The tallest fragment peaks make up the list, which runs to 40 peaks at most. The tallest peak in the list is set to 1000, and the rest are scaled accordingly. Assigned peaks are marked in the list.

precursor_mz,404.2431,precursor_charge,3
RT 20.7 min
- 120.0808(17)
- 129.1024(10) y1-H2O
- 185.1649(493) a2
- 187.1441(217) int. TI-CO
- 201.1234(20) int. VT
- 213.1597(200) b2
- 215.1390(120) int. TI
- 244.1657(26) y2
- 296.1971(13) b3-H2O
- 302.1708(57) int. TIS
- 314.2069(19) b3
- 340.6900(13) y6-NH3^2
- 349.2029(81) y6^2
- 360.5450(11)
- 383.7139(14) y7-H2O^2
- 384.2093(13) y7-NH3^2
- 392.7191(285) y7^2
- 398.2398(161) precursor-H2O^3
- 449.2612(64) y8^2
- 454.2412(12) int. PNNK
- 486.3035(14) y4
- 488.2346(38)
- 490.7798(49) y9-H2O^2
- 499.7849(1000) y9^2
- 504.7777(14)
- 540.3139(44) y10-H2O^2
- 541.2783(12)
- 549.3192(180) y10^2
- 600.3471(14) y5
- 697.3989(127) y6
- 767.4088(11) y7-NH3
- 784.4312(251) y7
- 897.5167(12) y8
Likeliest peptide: LVTISPNNKPK (confidence 0.99)
PTMs: none; Elemental formula: C54H95N15O16; Mass error: -0.5 ppm; Intensity explained: 97%; Bond coverage: 8 of 10

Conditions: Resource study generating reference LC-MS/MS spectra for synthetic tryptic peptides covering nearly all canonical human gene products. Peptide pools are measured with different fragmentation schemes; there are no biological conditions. Recorded for this sample: run type: standard. For these spectra the fragmentation method was HCD. The sample consists of synthetic peptides.